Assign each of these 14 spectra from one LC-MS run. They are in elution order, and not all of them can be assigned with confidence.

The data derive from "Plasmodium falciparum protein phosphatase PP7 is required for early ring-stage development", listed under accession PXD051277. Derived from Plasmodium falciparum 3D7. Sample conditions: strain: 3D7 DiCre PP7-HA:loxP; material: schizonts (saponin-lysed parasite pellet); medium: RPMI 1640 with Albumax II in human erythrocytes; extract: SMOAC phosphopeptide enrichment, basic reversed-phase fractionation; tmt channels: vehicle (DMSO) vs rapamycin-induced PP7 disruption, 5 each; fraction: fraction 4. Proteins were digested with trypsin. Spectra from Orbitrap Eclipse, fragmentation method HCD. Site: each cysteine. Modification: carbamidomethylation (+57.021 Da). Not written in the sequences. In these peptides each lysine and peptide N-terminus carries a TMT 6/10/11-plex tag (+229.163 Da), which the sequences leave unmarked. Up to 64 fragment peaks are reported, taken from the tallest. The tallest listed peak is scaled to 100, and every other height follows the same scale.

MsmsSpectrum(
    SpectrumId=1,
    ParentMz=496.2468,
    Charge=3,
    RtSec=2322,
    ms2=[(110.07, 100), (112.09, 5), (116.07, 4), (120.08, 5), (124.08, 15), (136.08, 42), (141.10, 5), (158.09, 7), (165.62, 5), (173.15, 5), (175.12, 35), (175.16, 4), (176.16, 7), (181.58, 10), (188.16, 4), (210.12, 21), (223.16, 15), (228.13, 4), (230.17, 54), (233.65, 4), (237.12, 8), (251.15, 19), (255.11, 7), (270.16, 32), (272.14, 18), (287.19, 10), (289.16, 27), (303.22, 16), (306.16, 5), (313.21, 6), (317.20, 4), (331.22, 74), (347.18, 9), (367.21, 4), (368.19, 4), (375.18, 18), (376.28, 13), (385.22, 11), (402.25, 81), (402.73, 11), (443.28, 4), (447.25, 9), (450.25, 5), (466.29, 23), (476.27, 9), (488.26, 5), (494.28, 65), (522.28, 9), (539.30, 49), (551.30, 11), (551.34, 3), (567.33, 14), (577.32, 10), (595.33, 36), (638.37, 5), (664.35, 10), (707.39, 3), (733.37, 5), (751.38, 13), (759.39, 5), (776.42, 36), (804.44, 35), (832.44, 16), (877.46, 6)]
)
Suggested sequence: TYTSS[Phospho]VHLNR
Probability: 75%
Other candidates: TYTS[Phospho]SVHLNR [25%]
Localization is not certain.
Observed mass: 1485.719 Da
Assigned peaks, assuming the first:
175.12 y1
289.16 y2
402.25 y3
539.30 y4
270.16 y4^2
638.37 y5
331.22 b1
494.28 b2
595.33 b3
158.09 y1-17
272.14 y2-17
385.22 y3-17
522.28 y4-17
707.39 y6-98
476.27 b2-18
577.32 b3-18
664.35 b4-18
751.38 b5-98
303.22 a1
466.29 a2
567.33 a3
223.16 int. HL-28
228.13 int. LN
251.15 int. HL
110.07 immonium H
112.09 immonium R-17
136.08 immonium Y
230.17 intact tag

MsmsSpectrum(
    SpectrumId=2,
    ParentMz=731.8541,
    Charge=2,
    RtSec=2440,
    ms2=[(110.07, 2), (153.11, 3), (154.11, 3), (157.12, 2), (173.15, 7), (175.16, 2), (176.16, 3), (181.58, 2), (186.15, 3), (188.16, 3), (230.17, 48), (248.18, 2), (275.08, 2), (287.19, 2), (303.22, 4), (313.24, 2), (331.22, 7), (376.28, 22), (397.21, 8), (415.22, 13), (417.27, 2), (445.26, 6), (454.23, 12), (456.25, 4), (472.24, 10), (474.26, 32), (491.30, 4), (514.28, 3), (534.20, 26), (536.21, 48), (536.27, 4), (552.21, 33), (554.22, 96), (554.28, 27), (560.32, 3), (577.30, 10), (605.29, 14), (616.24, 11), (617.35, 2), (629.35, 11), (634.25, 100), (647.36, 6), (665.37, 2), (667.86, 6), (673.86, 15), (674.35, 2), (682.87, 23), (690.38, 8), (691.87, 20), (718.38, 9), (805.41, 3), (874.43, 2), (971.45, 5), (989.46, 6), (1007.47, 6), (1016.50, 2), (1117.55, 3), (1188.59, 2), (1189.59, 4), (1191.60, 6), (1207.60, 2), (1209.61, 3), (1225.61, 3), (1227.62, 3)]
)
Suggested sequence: TNCISS[Phospho]DK
Probability: 95%
Intensity explained: 24%
Observed mass: 1461.694 Da
Assigned peaks:
376.28 y1
491.30 y2
331.22 b1
445.26 b2
605.29 b3
718.38 b4
805.41 b5
560.32 y3-98
647.36 y4-98
874.43 b6-98
989.46 b7-98
303.22 a1
417.27 a2
577.30 a3
690.38 a4
682.87 parent-98^2
230.17 intact tag

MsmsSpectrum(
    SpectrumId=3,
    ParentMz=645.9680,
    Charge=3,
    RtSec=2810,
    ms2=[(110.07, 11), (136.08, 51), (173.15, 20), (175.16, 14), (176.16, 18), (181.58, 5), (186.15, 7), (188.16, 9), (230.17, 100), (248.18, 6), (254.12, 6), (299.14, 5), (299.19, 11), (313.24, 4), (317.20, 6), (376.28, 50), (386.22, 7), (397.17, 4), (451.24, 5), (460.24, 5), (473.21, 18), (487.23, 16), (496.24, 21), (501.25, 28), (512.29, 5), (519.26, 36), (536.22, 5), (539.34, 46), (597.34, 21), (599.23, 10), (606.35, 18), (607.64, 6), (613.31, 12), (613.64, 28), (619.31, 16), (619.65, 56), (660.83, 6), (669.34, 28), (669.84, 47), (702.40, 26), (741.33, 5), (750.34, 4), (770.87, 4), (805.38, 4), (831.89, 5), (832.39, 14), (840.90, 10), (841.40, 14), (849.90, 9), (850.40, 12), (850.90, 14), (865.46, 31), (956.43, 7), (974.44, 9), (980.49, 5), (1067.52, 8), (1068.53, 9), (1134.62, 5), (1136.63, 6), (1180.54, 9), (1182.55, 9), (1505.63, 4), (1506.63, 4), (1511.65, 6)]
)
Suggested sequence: S[Phospho]SDNRSDYYYK
Probability: 50%
Other candidates: SS[Phospho]DNRSDYYYK [45%]
Localization is not certain.
Observed mass: 1934.882 Da
Assigned peaks, assuming the first:
376.28 y1
539.34 y2
702.40 y3
865.46 y4
980.49 y5
1067.52 y6
669.34 y8^2
397.17 b1
599.23 b3
536.22 b7^2
660.83 y8-17^2
386.22 b2-98
501.25 b3-98
487.23 b7-98^2
613.31 parent-98^3
473.21 int. SDNR
136.08 immonium Y
230.17 intact tag
1068.53 y6 13C

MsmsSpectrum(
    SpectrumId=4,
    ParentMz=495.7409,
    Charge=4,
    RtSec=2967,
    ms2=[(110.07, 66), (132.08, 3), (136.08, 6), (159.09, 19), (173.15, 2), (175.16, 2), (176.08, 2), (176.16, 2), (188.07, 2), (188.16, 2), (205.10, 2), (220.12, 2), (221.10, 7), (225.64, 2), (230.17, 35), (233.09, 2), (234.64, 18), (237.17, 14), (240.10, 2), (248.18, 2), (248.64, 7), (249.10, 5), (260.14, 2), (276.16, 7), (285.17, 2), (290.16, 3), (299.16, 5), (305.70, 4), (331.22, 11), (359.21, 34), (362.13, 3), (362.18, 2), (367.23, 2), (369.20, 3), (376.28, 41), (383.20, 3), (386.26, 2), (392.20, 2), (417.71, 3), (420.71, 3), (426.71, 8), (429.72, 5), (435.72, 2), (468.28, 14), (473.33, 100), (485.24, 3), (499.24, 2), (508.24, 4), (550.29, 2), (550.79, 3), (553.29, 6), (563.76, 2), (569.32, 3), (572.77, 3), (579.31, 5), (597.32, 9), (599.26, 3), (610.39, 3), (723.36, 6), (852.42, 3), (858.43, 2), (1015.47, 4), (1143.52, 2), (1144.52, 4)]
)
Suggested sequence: EHTWS[Phospho]YEQHPK
Probability: 98%
Intensity explained: 77%
Observed mass: 1978.934 Da
Assigned peaks:
376.28 y1
473.33 y2
237.17 y2^2
610.39 y3
305.70 y3^2
359.21 b1
248.64 b2^2
597.32 b3
299.16 b3^2
392.20 b4^2
550.29 y7-98^2
579.31 b3-18
290.16 b3-18^2
383.20 b4-18^2
852.42 b5-98
426.71 b5-98^2
508.24 b6-98^2
1144.52 b7-98
572.77 b7-98^2
331.22 a1
468.28 a2
569.32 a3
110.07 immonium H
136.08 immonium Y
159.09 immonium W
230.17 intact tag
550.79 y7-98^2 13C

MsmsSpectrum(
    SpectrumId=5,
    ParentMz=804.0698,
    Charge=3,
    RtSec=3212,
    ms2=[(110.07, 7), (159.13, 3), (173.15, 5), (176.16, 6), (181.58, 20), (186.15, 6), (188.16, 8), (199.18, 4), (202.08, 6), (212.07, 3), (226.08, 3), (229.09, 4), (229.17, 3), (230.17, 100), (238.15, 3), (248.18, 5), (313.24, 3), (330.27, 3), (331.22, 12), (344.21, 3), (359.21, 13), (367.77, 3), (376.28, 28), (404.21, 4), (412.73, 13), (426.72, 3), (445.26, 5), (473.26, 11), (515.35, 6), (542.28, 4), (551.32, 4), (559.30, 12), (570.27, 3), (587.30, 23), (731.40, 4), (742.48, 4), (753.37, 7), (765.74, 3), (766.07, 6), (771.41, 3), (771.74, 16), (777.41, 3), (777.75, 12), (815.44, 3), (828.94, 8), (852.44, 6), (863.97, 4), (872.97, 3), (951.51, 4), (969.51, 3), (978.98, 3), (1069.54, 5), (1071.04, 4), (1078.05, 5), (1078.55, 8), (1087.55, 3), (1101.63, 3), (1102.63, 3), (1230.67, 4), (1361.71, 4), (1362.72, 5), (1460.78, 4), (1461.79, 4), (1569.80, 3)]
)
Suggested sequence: ENNPS[Phospho]VVMENNNNIRK
Probability: 99%
Intensity explained: 55%
Observed mass: 2409.188 Da
Assigned peaks:
376.28 y1
1101.63 y7
551.32 y7^2
1230.67 y8
1361.71 y9
1460.78 y10
359.21 b1
473.26 b2
587.30 b3
515.35 y2-17
742.48 y4-17
570.27 b3-17
753.37 b5-98
852.44 b6-98
951.51 b7-98
331.22 a1
445.26 a2
559.30 a3
771.41 parent-98^3
230.17 intact tag
1102.63 y7 13C
1362.72 y9 13C
1461.79 y10 13C

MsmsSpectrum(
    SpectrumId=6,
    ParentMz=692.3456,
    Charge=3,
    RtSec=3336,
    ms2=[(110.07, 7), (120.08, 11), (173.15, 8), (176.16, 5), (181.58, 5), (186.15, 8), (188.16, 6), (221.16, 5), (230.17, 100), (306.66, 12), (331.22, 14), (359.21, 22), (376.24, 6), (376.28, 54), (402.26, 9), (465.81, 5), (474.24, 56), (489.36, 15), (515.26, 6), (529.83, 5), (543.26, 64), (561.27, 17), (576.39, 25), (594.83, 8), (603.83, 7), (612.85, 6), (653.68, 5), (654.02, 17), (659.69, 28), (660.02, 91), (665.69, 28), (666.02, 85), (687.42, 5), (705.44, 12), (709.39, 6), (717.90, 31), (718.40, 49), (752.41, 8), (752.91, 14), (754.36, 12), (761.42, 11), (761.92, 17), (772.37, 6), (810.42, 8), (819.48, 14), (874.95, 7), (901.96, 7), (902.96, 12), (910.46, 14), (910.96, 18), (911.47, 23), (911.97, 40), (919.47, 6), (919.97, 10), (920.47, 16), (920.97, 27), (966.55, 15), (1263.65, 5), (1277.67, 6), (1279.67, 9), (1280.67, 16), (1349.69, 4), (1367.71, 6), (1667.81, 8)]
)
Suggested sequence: EDS[Phospho]PNTRFNESIK
Probability: 60%
Other candidates: EDSPNT[Phospho]RFNESIK [35%]
Localization is not certain.
Observed mass: 2074.015 Da
Assigned peaks, assuming the first:
376.28 y1
489.36 y2
576.39 y3
705.44 y4
819.48 y5
966.55 y6
717.90 y10^2
359.21 b1
474.24 b2
687.42 y4-18
603.83 y8-17^2
709.39 y10-17^2
752.41 y11-98^2
543.26 b3-98
754.36 b5-98
331.22 a1
659.69 parent-98^3
120.08 immonium F
230.17 intact tag
718.40 y10^2 13C
752.91 y11-98^2 13C

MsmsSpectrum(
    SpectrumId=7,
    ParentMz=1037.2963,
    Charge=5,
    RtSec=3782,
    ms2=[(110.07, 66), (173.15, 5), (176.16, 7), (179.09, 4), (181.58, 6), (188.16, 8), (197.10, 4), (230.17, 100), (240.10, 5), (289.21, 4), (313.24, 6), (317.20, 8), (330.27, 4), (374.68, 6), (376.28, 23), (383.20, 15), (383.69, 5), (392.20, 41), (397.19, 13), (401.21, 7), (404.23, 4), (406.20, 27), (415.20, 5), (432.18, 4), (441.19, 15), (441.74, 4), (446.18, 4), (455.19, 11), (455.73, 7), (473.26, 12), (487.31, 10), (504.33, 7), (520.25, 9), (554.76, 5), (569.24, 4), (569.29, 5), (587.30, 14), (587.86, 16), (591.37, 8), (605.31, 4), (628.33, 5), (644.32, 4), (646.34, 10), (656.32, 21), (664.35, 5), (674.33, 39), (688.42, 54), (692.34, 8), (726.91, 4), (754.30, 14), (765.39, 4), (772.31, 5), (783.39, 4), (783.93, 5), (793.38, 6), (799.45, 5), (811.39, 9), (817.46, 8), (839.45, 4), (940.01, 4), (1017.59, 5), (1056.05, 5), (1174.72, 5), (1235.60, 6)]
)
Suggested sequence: SSS[Phospho]NSHVESNTFQNKEETEVNADSAEQQNYDKEPSQK
Probability: 75%
Other candidates: SSSNS[Phospho]HVESNTFQNKEETEVNADSAEQQNYDKEPSQK [10%]
Localization is not certain.
Observed mass: 5181.445 Da
Assigned peaks, assuming the first:
376.28 y1
504.33 y2
591.37 y3
688.42 y4
817.46 y5
1174.72 y6
587.86 y6^2
726.91 y8^2
783.93 y9^2
317.20 b1
404.23 b2
772.31 b5
455.19 b6^2
569.24 b8^2
487.31 y2-17
799.45 y5-18
839.45 y10-17^2
473.26 b3-98
587.30 b4-98
674.33 b5-98
754.30 b5-18
811.39 b6-98
406.20 b6-98^2
446.18 b6-18^2
455.73 b7-98^2
520.25 b8-98^2
289.21 a1
110.07 immonium H
230.17 intact tag

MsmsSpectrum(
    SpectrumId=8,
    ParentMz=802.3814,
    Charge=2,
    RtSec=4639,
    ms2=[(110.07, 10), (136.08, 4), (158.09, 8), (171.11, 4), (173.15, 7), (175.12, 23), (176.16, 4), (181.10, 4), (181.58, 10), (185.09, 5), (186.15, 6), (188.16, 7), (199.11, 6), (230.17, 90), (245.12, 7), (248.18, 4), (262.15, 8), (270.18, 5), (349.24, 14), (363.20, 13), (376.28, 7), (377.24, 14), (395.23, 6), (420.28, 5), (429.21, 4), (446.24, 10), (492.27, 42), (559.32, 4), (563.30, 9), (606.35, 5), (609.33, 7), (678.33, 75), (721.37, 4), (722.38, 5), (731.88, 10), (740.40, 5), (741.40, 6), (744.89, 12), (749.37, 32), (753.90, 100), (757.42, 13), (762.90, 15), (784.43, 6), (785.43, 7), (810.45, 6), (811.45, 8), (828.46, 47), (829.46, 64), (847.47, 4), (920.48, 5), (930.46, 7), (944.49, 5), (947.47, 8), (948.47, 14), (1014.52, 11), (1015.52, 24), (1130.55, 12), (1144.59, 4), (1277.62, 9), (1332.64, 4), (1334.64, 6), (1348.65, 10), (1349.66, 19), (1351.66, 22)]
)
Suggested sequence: FDADAPTIT[Phospho]TSR
Probability: 95%
Intensity explained: 46%
Observed mass: 1602.748 Da
Assigned peaks:
175.12 y1
262.15 y2
363.20 y3
377.24 b1
492.27 b2
563.30 b3
678.33 b4
749.37 b5
947.47 b7
158.09 y1-17
245.12 y2-17
446.24 y4-98
559.32 y5-98
757.42 y7-98
828.46 y8-98
1014.52 y10-98
349.24 a1
721.37 a5
230.17 intact tag

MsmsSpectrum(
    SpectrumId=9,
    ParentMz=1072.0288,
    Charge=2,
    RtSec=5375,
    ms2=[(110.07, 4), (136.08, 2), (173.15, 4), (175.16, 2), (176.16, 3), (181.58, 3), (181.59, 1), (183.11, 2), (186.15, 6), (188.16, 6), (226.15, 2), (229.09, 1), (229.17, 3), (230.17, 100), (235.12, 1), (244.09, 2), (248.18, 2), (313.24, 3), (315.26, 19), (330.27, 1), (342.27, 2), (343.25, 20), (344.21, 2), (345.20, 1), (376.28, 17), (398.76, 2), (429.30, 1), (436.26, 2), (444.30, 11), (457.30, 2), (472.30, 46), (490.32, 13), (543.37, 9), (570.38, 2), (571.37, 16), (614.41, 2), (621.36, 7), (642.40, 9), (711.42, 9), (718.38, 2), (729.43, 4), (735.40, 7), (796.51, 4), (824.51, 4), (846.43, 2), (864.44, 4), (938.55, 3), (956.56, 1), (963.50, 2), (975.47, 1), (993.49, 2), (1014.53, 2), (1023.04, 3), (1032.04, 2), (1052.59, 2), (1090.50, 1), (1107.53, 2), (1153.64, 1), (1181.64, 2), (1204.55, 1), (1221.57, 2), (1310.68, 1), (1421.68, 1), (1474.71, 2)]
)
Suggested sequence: IEVAS[Phospho]LNNEENMNK
Probability: 99%
Intensity explained: 81%
Observed mass: 2142.043 Da
Assigned peaks:
376.28 y1
490.32 y2
621.36 y3
735.40 y4
864.44 y5
993.49 y6
1107.53 y7
1221.57 y8
343.25 b1
472.30 b2
571.37 b3
642.40 b4
718.38 y4-17
846.43 y5-18
975.47 y6-18
1090.50 y7-17
1204.55 y8-17
1474.71 y11-98
711.42 b5-98
824.51 b6-98
938.55 b7-98
1052.59 b8-98
1181.64 b9-98
1310.68 b10-98
315.26 a1
444.30 a2
543.37 a3
614.41 a4
1023.04 parent-98^2
229.09 int. NN
244.09 int. NE
230.17 intact tag

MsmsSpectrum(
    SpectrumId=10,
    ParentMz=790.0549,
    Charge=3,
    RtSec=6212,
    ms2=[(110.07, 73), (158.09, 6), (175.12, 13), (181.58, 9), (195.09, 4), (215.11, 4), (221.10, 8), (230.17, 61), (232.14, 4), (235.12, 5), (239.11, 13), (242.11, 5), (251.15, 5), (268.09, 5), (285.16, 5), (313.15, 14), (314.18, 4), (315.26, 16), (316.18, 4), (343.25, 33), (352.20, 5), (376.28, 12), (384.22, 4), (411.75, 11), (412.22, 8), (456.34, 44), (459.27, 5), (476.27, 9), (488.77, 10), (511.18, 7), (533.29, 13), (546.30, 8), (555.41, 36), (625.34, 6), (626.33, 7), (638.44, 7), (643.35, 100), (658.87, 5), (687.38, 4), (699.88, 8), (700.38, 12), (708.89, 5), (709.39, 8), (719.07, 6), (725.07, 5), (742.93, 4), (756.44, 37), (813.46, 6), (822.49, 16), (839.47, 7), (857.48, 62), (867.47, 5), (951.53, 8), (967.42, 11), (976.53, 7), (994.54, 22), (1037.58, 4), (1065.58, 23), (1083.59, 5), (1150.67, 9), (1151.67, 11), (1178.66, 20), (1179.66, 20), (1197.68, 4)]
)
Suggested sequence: IIVT[Phospho]S[Phospho]DENLHTLPSGAVGR
Probability: 95%
Intensity explained: 69%
Observed mass: 2367.143 Da
Assigned peaks:
175.12 y1
232.14 y2
459.27 y5
546.30 y6
643.35 y7
756.44 y8
857.48 y9
994.54 y10
343.25 b1
456.34 b2
555.41 b3
158.09 y1-17
215.11 y2-17
314.18 y3-17
625.34 y7-18
626.33 y7-17
839.47 y9-18
976.53 y10-18
488.77 y10-18^2
638.44 b4-98
315.26 a1
221.10 int. HT-18
239.11 int. HT
242.11 int. PSG
251.15 int. LH
285.16 int. GAVG
313.15 int. PSGA
352.20 int. LHT
412.22 int. PSGAV
110.07 immonium H
230.17 intact tag

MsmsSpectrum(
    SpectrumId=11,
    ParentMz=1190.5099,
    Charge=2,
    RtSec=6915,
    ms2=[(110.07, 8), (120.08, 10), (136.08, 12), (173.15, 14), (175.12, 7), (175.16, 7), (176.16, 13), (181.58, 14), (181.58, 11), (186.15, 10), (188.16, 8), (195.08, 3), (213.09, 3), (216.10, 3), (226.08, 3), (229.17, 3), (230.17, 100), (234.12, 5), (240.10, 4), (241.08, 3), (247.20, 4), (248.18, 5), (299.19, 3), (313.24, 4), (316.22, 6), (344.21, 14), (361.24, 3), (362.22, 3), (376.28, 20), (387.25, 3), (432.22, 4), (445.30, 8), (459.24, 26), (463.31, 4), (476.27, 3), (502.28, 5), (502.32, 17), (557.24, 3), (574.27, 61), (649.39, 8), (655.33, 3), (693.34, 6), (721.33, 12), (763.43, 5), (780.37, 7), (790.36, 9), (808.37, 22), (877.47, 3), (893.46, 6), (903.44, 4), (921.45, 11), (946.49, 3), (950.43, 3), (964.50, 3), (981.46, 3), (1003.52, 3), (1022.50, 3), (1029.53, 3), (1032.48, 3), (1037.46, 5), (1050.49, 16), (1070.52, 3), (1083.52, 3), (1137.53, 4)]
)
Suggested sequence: NDDFSLEST[Phospho]SNNFGS[Phospho]K
Probability: 80%
Other candidates: NDDFSLES[Phospho]TSNNFGS[Phospho]K [10%]; NDDFSLESTS[Phospho]NNFGS[Phospho]K [10%]
Localization is not certain.
Observed mass: 2379.005 Da
Assigned peaks, assuming the first:
376.28 y1
344.21 b1
459.24 b2
574.27 b3
721.33 b4
808.37 b5
921.45 b6
1050.49 b7
1137.53 b8
445.30 y2-98
502.32 y3-98
649.39 y4-98
763.43 y5-98
877.47 y6-98
964.50 y7-98
557.24 b3-17
790.36 b5-18
903.44 b6-18
1032.48 b7-18
316.22 a1
693.34 a4
780.37 a5
893.46 a6
1022.50 a7
120.08 immonium F
230.17 intact tag

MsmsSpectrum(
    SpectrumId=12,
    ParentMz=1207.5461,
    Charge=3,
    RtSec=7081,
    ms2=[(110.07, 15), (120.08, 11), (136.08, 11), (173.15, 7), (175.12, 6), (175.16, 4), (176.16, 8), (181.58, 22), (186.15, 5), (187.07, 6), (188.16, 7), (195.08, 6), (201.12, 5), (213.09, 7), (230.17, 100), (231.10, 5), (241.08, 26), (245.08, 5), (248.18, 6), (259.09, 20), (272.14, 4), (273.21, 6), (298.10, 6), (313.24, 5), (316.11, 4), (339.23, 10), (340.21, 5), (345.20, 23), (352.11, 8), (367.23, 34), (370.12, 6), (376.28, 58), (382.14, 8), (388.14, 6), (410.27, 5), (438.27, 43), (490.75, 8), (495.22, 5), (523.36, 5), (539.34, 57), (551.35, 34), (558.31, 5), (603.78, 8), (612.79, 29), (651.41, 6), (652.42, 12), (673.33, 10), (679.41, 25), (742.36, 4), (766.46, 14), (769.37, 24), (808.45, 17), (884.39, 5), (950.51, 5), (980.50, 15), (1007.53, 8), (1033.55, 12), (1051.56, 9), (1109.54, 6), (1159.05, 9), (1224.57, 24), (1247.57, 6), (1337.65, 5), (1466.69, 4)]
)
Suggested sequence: HALQEGDEDLEEEEEEGFGVTS[Phospho]DNIYK
Probability: 90%
Other candidates: HALQEGDEDLEEEEEEGFGVT[Phospho]SDNIYK [10%]
Localization is not certain.
Intensity explained: 75%
Observed mass: 3619.616 Da
Assigned peaks, assuming the first:
376.28 y1
539.34 y2
652.42 y3
766.46 y4
367.23 b1
438.27 b2
551.35 b3
679.41 b4
340.21 b4^2
808.45 b5
980.50 b7
490.75 b7^2
1109.54 b8
1224.57 b9
612.79 b9^2
1337.65 b10
1466.69 b11
950.51 y6-98
1051.56 y7-98
603.78 b9-18^2
339.23 a1
410.27 a2
523.36 a3
651.41 a4
187.07 int. EG
201.12 int. VT
231.10 int. EE-28
241.08 int. EE-18
245.08 int. DE
259.09 int. EE
298.10 int. EEG-18
316.11 int. EEG
370.12 int. EEE-18
388.14 int. EEE
110.07 immonium H
120.08 immonium F
136.08 immonium Y
230.17 intact tag

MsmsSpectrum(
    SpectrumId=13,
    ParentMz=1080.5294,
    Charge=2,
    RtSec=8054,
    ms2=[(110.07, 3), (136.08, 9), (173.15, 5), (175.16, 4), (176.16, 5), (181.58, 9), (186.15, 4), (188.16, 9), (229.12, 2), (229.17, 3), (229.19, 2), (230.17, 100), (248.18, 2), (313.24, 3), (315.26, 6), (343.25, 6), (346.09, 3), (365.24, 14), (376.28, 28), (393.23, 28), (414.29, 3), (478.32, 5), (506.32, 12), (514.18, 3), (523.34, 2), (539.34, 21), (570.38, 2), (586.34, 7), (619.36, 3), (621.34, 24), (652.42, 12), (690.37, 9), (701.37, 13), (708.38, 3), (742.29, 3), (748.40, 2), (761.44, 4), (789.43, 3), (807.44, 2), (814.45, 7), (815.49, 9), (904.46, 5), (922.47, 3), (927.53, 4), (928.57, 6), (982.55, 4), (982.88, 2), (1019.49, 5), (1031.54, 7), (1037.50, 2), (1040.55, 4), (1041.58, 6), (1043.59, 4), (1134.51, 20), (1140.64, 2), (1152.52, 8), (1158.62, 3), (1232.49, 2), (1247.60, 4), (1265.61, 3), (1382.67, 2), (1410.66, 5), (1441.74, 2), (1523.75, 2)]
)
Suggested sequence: YLDS[Phospho]VDDDIYLYK
Probability: 99%
Intensity explained: 69%
Observed mass: 2159.044 Da
Assigned peaks:
376.28 y1
539.34 y2
652.42 y3
815.49 y4
928.57 y5
1043.59 y6
1158.62 y7
393.23 b1
506.32 b2
621.34 b3
1232.49 b8
1441.74 y10-98
690.37 b4-98
789.43 b5-98
904.46 b6-98
1019.49 b7-98
1134.51 b8-98
1247.60 b9-98
1410.66 b10-98
1523.75 b11-98
365.24 a1
478.32 a2
1031.54 parent-98^2
229.12 int. LD
346.09 int. DDD
136.08 immonium Y
230.17 intact tag

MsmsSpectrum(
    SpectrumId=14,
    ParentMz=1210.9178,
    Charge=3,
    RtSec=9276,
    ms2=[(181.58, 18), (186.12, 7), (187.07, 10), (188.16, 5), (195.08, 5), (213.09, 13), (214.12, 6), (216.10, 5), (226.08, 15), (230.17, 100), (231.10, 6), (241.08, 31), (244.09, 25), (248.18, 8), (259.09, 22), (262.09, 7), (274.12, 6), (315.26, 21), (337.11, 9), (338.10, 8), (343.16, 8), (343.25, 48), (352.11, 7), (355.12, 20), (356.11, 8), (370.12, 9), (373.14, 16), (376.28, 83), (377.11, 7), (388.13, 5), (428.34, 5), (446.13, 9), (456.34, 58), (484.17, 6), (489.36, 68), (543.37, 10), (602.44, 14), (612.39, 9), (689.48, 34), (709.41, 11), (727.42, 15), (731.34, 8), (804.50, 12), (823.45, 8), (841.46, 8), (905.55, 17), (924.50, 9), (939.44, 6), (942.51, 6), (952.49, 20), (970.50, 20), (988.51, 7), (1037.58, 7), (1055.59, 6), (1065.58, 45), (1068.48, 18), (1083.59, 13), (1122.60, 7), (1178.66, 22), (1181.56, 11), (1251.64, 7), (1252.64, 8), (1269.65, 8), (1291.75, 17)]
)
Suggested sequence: IISS[Phospho]DNELGEENEEEENVIICTDSILK
Probability: 98%
Intensity explained: 81%
Observed mass: 3629.732 Da
Assigned peaks:
376.28 y1
489.36 y2
602.44 y3
689.48 y4
804.50 y5
905.55 y6
1065.58 y7
1178.66 y8
1291.75 y9
343.25 b1
456.34 b2
543.37 b3
939.44 b6
1068.48 b7
1181.56 b8
612.39 b4-98
727.42 b5-98
841.46 b6-98
970.50 b7-98
1083.59 b8-98
1269.65 b10-98
315.26 a1
428.34 a2
186.12 int. NV-28
187.07 int. GE
214.12 int. NV
216.10 int. NE-28
226.08 int. NE-18
231.10 int. EE-28
241.08 int. EE-18
244.09 int. NE
259.09 int. EE
262.09 int. CT
274.12 int. IC
343.16 int. ENV
355.12 int. EEN-18
370.12 int. EEE-18
373.14 int. EEN
377.11 int. CTD
388.13 int. EEE
230.17 intact tag